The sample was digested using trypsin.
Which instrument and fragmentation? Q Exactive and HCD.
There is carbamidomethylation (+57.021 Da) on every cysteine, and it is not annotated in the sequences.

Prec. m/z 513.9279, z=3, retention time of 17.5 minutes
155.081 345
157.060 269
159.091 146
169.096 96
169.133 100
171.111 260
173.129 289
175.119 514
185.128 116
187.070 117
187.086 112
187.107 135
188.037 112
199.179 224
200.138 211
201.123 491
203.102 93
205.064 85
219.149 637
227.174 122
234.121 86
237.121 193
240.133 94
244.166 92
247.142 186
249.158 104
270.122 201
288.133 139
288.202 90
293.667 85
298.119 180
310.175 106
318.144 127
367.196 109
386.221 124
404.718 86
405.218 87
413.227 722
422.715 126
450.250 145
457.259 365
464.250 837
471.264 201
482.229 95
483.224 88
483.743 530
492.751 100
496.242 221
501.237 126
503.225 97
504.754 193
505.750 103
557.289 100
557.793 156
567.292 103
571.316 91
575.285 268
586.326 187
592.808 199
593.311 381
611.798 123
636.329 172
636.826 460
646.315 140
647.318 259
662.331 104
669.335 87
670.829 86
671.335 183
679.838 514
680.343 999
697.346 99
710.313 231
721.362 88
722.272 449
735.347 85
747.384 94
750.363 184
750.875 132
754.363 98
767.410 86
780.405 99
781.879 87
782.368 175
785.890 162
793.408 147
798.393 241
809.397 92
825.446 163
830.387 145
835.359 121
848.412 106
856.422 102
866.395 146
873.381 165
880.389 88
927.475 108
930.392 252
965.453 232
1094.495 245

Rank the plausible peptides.
FVAKEGDTVEPGYK
Match confidence: 99%

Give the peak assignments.
310.175 y2 | 367.196 y3 | 464.250 y4 | 793.408 y7 | 965.453 y9 | 1094.495 y10 | 611.798 y11²⁺ | 647.318 y12²⁺ | 247.142 b2 | 848.412 b8 | 575.285 y5-H2O | 219.149 a2

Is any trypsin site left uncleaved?
Uncut after K4; total 1.

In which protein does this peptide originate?
dihydrolipoyllysine-residue succinyltransferase (LOC104218123, A0A1U7VFJ3, Nicotiana sylvestris), residues 155 to 168 (other genes whose proteins hold it: 3).

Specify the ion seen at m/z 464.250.
The ion y4 accounts for m/z 464.250: the last 4 residues (PGYK), charge 1+.

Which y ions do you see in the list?
y2, y3, y4, y7, y9, y10, y11 and y12.